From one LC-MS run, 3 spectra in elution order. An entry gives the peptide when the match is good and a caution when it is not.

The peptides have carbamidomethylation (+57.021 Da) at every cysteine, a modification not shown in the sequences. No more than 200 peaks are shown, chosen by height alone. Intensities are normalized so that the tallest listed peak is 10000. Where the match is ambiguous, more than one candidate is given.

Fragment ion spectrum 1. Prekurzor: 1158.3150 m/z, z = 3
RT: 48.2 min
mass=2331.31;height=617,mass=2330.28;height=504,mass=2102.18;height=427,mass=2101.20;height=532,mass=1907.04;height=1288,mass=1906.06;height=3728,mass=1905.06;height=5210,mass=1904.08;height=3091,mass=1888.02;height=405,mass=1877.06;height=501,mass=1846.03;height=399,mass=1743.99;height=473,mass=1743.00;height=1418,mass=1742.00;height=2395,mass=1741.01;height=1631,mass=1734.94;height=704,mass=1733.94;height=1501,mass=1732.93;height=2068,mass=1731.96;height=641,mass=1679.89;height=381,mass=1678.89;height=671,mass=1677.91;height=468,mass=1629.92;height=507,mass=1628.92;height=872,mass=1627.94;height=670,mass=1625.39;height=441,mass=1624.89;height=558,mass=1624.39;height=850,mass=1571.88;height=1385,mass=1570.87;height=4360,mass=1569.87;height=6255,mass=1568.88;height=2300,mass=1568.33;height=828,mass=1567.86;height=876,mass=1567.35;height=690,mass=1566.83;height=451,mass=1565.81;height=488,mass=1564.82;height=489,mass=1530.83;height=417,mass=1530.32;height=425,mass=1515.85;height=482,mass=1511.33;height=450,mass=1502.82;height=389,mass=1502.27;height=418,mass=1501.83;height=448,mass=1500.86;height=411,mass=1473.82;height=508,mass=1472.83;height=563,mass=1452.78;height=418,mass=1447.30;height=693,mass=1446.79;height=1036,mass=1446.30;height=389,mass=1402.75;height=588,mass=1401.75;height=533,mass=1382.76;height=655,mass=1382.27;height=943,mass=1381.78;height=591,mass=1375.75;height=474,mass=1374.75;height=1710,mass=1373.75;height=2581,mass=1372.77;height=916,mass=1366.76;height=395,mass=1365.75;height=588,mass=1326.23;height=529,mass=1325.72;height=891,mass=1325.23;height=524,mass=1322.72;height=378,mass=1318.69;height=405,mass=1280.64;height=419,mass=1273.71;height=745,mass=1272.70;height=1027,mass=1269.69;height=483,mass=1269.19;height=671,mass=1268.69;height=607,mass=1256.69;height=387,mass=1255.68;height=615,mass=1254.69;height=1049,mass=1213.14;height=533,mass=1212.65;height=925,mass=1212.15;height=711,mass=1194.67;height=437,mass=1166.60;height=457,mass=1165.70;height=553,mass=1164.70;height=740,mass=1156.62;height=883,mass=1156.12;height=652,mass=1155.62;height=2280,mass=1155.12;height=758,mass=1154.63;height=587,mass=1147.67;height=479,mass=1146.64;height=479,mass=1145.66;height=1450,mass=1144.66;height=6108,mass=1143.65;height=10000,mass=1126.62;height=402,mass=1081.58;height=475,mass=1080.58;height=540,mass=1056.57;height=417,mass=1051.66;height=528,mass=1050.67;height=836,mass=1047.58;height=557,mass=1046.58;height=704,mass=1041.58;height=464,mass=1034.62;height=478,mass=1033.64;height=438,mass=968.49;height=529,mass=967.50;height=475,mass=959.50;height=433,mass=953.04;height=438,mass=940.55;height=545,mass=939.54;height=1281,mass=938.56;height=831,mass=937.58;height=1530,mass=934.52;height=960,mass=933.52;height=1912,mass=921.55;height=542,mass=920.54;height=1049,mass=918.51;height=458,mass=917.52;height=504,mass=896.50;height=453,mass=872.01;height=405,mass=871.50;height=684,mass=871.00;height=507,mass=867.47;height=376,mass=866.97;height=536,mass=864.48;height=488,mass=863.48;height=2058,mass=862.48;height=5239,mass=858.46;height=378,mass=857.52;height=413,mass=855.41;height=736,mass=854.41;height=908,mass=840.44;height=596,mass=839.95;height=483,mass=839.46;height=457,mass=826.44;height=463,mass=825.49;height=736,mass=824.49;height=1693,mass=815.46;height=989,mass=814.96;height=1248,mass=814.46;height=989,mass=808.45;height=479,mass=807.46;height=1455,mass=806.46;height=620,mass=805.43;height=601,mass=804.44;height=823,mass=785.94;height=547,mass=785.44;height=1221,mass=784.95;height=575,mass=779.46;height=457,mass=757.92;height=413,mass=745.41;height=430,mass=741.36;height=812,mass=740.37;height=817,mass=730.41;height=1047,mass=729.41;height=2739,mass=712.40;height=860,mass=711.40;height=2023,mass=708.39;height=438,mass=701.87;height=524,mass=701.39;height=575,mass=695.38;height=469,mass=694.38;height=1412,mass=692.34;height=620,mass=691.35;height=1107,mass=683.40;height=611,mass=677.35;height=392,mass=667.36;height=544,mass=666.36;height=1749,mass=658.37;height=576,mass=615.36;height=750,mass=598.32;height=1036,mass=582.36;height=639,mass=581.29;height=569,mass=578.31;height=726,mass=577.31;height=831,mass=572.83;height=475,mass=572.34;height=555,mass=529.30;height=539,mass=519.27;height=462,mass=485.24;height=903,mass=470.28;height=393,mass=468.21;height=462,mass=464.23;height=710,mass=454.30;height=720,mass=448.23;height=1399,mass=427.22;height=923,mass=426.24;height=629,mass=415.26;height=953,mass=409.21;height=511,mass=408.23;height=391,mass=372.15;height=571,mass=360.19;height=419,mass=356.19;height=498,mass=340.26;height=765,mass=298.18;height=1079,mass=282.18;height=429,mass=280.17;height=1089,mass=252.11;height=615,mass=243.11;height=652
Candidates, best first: {"LLLNQELLLNPTHQIYPVTQ(+0.98)PLAPVHNPISV": 0.99}
What each peak is: int(NQ) = 243.11, int(HN) = 252.11, int(PVT-H2O) = 280.17, int(PLA) = 282.18, int(PVT) = 298.18, b3 = 340.26, int(YPV) = 360.19, int(NQE) = 372.15, y4 = 415.26, int(LNPT) = 426.24, int(PVTQ(+0.98)) = 427.22, int(PVHN) = 448.23, b4 = 454.30, int(PTHQ) = 464.23, int(LNQE) = 485.24, y5 = 529.30, y11++ = 572.34, int(PTHQI) = 577.31, b5 = 582.36, int(PLAPVH) = 615.36, int(PVHNPI) = 658.37, y6 = 666.36, y6 M+1 = 667.36, b6-NH3 = 694.38, b6-NH3 M+1 = 695.38, b6 = 711.40, int(PTHQIY) = 740.37, y15++ = 785.44, y15++ M+1 = 785.94, b7-NH3 = 807.46, b14++ = 814.46, b14++ M+1 = 814.96, b14++ M+2 = 815.46, b7 = 824.49, b7 M+1 = 825.49, y16-NH3++ = 858.46, y8 = 862.48, y8 M+1 = 863.48, y8 M+2 = 864.48, y16++ = 866.97, y16++ M+1 = 867.47, b15++ = 871.00, b15++ M+1 = 871.50, b15++ M+2 = 872.01, b8-NH3 = 920.54, b8-NH3 M+1 = 921.55, y9 = 933.52, y9 M+1 = 934.52, b8 = 937.58, b9-NH3 = 1033.64, b18-H2O++ = 1041.58, b9 = 1050.67, y11-NH3 = 1126.62, y11 = 1143.65, y11 M+1 = 1144.66, y11 M+2 = 1145.66, b10-NH3 = 1147.67, b10 = 1164.70, b10 M+1 = 1165.70, y22++ = 1212.15, y22++ M+1 = 1212.65, y12-H2O = 1254.69, y12-NH3 = 1255.68, y12-NH3 M+1 = 1256.69, y23++ = 1268.69, y23++ M+1 = 1269.19, y23++ M+2 = 1269.69, y12 = 1272.70, y12 M+1 = 1273.71, y24++ = 1325.23, y24++ M+1 = 1325.72, y24++ M+2 = 1326.23, y25-H2O++ = 1372.77, y13 = 1373.75, y13 M+1 = 1374.75, y13 M+2 = 1375.75, y25++ = 1381.78, y25++ M+1 = 1382.27, y26++ = 1446.30, y26++ M+1 = 1446.79, y26++ M+2 = 1447.30, y14 = 1472.83, y14 M+1 = 1473.82, y27-NH3++ = 1501.83, y15 = 1569.87, y15 M+1 = 1570.87, y15 M+2 = 1571.88, b14 = 1627.94, y16 = 1732.93, y16 M+1 = 1733.94, y16 M+2 = 1734.94, b15 = 1741.01, b15 M+1 = 1742.00, b15 M+2 = 1743.00, b15 M+3 = 1743.99, y17 = 1846.03, b16 = 1904.08, b20 = 2330.28

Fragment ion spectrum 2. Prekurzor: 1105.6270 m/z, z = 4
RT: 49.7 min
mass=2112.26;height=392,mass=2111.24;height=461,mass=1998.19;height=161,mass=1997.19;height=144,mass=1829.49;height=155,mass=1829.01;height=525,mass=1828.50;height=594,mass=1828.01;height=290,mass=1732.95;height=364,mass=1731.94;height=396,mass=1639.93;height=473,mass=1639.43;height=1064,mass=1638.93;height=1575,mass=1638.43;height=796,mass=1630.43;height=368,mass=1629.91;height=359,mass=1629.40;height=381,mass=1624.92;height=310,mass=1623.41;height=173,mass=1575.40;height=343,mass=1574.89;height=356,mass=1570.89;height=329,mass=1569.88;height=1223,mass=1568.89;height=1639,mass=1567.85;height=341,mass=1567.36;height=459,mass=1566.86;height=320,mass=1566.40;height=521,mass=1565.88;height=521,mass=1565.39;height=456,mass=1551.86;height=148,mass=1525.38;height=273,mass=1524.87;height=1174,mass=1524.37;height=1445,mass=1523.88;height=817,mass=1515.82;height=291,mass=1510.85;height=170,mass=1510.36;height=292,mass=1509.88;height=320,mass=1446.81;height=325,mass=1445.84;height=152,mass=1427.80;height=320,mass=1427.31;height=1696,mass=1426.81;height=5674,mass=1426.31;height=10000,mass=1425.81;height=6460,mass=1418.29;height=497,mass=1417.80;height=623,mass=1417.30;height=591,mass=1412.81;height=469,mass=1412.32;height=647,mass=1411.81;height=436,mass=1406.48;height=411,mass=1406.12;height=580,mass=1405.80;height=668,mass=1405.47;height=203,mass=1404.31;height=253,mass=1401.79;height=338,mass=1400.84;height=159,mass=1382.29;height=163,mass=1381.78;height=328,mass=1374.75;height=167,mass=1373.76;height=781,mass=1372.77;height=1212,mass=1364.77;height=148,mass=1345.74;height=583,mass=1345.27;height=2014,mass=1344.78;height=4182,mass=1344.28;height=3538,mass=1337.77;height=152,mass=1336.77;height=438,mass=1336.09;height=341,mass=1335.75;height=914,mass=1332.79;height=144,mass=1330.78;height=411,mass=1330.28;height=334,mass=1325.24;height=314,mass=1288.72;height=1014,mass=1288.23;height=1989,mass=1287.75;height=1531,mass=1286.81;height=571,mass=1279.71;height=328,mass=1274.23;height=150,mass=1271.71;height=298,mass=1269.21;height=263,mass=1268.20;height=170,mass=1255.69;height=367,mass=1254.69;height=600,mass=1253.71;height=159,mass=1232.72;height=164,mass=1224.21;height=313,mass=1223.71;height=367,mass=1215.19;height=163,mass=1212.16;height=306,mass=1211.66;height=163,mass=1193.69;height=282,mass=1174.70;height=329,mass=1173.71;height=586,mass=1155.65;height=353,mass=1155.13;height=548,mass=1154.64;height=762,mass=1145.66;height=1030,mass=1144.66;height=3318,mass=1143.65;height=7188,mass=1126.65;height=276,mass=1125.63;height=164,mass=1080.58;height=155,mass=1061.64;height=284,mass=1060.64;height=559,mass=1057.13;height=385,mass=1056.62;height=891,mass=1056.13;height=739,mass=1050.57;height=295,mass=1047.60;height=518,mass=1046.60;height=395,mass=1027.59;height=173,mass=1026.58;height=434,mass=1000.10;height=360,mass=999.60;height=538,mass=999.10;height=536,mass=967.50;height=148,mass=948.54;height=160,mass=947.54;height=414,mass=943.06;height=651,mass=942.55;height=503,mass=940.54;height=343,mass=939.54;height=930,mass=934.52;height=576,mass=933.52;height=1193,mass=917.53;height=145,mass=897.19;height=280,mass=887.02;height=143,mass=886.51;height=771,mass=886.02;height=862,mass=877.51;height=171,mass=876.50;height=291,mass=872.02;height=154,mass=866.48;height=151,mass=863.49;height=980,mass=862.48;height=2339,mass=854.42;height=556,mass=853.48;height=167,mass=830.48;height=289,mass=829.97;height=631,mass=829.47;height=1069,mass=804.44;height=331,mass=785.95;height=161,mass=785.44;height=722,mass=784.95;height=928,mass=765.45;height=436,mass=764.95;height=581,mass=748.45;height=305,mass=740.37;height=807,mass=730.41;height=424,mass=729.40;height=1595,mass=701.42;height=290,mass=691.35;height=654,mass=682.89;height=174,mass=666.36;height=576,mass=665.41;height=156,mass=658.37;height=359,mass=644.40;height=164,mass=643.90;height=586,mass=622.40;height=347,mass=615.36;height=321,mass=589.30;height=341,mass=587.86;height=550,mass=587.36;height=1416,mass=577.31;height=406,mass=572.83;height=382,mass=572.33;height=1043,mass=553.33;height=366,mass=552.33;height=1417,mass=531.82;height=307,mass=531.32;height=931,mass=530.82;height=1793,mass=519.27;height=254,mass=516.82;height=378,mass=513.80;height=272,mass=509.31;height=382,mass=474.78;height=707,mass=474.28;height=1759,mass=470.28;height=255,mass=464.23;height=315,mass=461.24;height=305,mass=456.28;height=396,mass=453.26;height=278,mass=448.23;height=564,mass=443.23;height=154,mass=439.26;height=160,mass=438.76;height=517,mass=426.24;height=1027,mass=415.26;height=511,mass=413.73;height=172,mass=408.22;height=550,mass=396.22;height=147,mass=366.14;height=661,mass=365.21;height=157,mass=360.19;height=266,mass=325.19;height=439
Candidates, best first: {"PQRAVPVQALLLNQELLLNPTHQIYPVTQPLAPVHNPISV as its M+1 isotope": 0.90}
What each peak is: b6++ = 325.19, int(YPV) = 360.19, int(PVQA) = 396.22, y4 = 415.26, int(LNPT) = 426.24, b8++ = 438.76, b8++ M+1 = 439.26, int(PVHN) = 448.23, b4 = 453.26, int(YPVT) = 461.24, int(PTHQ) = 464.23, b9++ = 474.28, b9++ M+1 = 474.78, int(PVQAL) = 509.31, b10++ = 530.82, b10++ M+1 = 531.32, b10++ M+2 = 531.82, b5 = 552.33, b5 M+1 = 553.33, y11++ = 572.33, y11++ M+1 = 572.83, int(PTHQI) = 577.31, b11++ = 587.36, b11++ M+1 = 587.86, int(PLAPVH) = 615.36, int(PVQALL) = 622.40, b12++ = 643.90, b12++ M+1 = 644.40, int(PVHNPI) = 658.37, y6 = 666.36, int(PTHQIY) = 740.37, b7 = 748.45, b14++ = 764.95, b14++ M+1 = 765.45, y15++ = 784.95, y15++ M+1 = 785.44, y15++ M+2 = 785.95, b15++ = 829.47, b15++ M+1 = 829.97, b15++ M+2 = 830.48, y8 = 862.48, y8 M+1 = 863.49, y16++ = 866.48, b8 = 876.50, b8 M+1 = 877.51, b16++ = 886.02, y9 = 933.52, y9 M+1 = 934.52, b17++ = 942.55, b17++ M+1 = 943.06, b9 = 947.54, b9 M+1 = 948.54, b18++ = 999.10, b18++ M+1 = 999.60, b18++ M+2 = 1000.10, y10 = 1046.60, b19-NH3++ = 1047.60, b19++ = 1056.13, b19++ M+1 = 1056.62, b19++ M+2 = 1057.13, b10 = 1060.64, b10 M+1 = 1061.64, y11-H2O = 1125.63, y11-NH3 = 1126.65, y11 = 1143.65, y11 M+1 = 1144.66, y11 M+2 = 1145.66, y21++ = 1154.64, y21++ M+1 = 1155.13, b11 = 1173.71, y22++ = 1211.66, y22++ M+1 = 1212.16, b22-NH3++ = 1215.19, b22++ = 1223.71, b22++ M+1 = 1224.21, y12-H2O = 1253.71, y12-NH3 = 1254.69, y12-NH3 M+1 = 1255.69, y23++ = 1268.20, y12 = 1271.71, b12 = 1286.81, b23++ = 1287.75, b24-NH3++ = 1335.75, b24++ = 1344.28, b24++ M+1 = 1344.78, b24++ M+2 = 1345.27, y13 = 1372.77, b13 = 1400.84, b38+++ = 1405.47, b38+++ M+1 = 1405.80, b25-NH3++ = 1417.30, b25-NH3++ M+1 = 1417.80, b25-NH3++ M+2 = 1418.29, b25++ = 1425.81, b25++ M+1 = 1426.31, b25++ M+2 = 1426.81, b25++ M+3 = 1427.31, b27++ = 1523.88, b27++ M+1 = 1524.37, b27++ M+2 = 1524.87, b27++ M+3 = 1525.38, y15-NH3 = 1551.86, b28-H2O++ = 1565.39, b28-H2O++ M+1 = 1565.88, y28++ = 1566.86, y28++ M+1 = 1567.36, y28++ M+2 = 1567.85, y15 = 1568.89, y15 M+1 = 1569.88, y15 M+2 = 1570.89, y29++ = 1623.41, b29-H2O++ = 1629.40, b29-H2O++ M+1 = 1629.91, b29-H2O++ M+2 = 1630.43, b29++ = 1638.43, b29++ M+1 = 1638.93, b29++ M+2 = 1639.43, b29++ M+3 = 1639.93, y16 = 1731.94, y16 M+1 = 1732.95, y17-NH3 = 1828.01, y17-NH3 M+1 = 1829.01, b18 = 1997.19, b18 M+1 = 1998.19, b19 = 2111.24, b19 M+1 = 2112.26

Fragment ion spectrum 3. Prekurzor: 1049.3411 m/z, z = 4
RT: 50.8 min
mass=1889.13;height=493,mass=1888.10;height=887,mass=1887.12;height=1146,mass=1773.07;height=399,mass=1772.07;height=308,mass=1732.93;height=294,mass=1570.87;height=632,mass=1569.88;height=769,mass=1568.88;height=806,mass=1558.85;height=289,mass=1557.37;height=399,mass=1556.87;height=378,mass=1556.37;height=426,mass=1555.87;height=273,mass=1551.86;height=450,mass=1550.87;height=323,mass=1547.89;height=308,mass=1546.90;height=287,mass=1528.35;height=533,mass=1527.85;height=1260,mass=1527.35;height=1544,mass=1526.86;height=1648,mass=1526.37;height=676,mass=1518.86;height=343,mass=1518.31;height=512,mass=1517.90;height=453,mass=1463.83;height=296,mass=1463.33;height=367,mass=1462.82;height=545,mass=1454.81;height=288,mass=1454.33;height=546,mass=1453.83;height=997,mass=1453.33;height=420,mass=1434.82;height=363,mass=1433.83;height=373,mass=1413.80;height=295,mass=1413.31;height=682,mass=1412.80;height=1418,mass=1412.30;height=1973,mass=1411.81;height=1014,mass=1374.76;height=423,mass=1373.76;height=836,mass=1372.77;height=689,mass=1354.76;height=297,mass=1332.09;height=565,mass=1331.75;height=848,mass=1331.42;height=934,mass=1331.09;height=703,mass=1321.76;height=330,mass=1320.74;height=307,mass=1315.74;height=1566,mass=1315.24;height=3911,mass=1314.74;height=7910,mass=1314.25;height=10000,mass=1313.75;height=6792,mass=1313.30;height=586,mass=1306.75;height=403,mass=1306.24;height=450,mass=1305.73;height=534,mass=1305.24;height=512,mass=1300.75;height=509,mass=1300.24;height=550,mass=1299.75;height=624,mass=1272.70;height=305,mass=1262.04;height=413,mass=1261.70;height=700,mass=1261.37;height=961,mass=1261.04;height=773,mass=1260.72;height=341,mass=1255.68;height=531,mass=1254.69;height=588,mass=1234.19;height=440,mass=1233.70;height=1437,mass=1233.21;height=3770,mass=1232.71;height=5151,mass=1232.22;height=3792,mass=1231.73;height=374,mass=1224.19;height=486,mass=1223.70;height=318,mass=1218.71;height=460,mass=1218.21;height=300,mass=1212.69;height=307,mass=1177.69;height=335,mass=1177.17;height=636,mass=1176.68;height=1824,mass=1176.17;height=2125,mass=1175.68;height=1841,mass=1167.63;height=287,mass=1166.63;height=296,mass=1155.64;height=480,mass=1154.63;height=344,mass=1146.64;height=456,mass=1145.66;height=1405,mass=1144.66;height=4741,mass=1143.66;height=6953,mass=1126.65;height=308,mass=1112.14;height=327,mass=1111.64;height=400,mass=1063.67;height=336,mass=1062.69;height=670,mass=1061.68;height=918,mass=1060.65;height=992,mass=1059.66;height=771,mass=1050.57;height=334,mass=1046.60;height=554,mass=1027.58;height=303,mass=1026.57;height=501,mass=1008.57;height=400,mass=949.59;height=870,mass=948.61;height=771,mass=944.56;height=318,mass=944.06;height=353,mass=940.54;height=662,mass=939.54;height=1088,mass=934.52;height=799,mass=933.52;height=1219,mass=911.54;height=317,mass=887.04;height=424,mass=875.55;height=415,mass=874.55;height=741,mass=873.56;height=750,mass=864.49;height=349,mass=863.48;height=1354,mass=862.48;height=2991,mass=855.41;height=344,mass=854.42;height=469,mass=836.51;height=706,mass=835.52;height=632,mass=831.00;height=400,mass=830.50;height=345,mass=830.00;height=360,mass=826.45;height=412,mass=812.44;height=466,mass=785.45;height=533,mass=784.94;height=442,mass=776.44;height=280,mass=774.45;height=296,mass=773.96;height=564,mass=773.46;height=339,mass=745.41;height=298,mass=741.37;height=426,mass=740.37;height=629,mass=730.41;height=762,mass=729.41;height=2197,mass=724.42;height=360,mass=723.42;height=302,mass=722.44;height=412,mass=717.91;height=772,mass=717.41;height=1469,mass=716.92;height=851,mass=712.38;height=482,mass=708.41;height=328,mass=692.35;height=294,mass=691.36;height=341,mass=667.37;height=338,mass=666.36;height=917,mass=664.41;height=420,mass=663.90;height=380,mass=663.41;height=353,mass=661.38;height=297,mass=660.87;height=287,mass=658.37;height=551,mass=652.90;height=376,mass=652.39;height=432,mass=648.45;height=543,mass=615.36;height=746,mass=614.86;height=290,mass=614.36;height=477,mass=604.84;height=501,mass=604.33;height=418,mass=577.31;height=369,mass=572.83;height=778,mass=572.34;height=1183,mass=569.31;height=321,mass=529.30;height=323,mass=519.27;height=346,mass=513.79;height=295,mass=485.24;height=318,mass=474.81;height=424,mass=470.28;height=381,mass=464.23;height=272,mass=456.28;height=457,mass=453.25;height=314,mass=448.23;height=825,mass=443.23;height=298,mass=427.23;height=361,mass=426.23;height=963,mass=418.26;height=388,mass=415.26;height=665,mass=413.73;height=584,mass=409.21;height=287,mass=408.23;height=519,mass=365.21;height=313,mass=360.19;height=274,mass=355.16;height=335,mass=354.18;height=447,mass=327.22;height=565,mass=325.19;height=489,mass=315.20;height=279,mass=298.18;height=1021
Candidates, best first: {"RAVPVQALLLN(+0.98)QELLLNPTHQIYPVTQPLAPVHNPISV": 0.55, "RAVPVQALLLNQ(+0.98)ELLLNPTHQIYPVTQPLAPVHNPISV": 0.40, "RAVPVQALLLNQELLLN(+0.98)PTHQIYPVTQPLAPVHNPISV": 0.05}
What each peak is for the leading candidate: int(PVT) = 298.18, int(PVQ) = 325.19, b3 = 327.22, int(YPV) = 360.19, y4 = 415.26, b8++ = 418.26, int(LNPT) = 426.23, int(PVHN) = 448.23, int(PTHQ) = 464.23, b9++ = 474.81, y5 = 529.30, y11++ = 572.34, y11++ M+1 = 572.83, int(PTHQI) = 577.31, int(PLAPVH) = 615.36, int(PVHNPI) = 658.37, y6 = 666.36, y6 M+1 = 667.37, b13-H2O++ = 708.41, b13++ = 717.41, b13++ M+1 = 717.91, b7 = 722.44, int(PTHQIY) = 740.37, b14++ = 773.96, b14++ M+1 = 774.45, y15-NH3++ = 776.44, y15++ = 784.94, y15++ M+1 = 785.45, b8 = 835.52, y8 = 862.48, y8 M+1 = 863.48, y8 M+2 = 864.49, b16++ = 887.04, y9 = 933.52, y9 M+1 = 934.52, b17++ = 944.06, b17++ M+1 = 944.56, b9 = 948.61, y10 = 1046.60, b10 = 1061.68, b10 M+1 = 1062.69, b20++ = 1111.64, b20++ M+1 = 1112.14, y11-NH3 = 1126.65, y11 = 1143.66, y11 M+1 = 1144.66, y11 M+2 = 1145.66, y21++ = 1154.63, b21++ = 1175.68, b21++ M+1 = 1176.17, b21++ M+2 = 1176.68, b21++ M+3 = 1177.17, b22-NH3++ = 1223.70, b22++ = 1232.22, b22++ M+1 = 1232.71, b22++ M+2 = 1233.21, b22++ M+3 = 1233.70, y12-NH3 = 1254.69, b34+++ = 1260.72, b23-NH3++ = 1305.24, b23-NH3++ M+1 = 1305.73, b23-NH3++ M+2 = 1306.24, b23-NH3++ M+3 = 1306.75, b23++ = 1313.75, b23++ M+1 = 1314.25, b23++ M+2 = 1314.74, b23++ M+3 = 1315.24, y13-H2O = 1354.76, y13 = 1372.77, y13 M+1 = 1373.76, y13 M+2 = 1374.76, b25++ = 1411.81, b25++ M+1 = 1412.30, b25++ M+2 = 1412.80, b25++ M+3 = 1413.31, b13 = 1433.83, b13 M+1 = 1434.82, b26-H2O++ = 1453.33, y14-H2O = 1453.83, y14-NH3 = 1454.81, b27++ = 1526.37, b27++ M+1 = 1526.86, b27++ M+2 = 1527.35, b27++ M+3 = 1527.85, b14 = 1546.90, y15-H2O = 1550.87, y15-NH3 = 1551.86, y28-NH3++ = 1558.85, y15 = 1568.88, y15 M+1 = 1569.88, b16 = 1773.07, b17 = 1887.12

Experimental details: The sample derives from Homo sapiens. The study asks whether peptides from dietary cow's milk proteins pass into human breast milk. Breast milk from mothers drinking a cup of bovine milk daily was compared, in blinded assays, with milk from mothers on a strict dairy-free diet, using LC-MS/MS peptide identification alongside Western blot and ELISA. Conditions of this sample: material: breast milk. These are HCD spectra.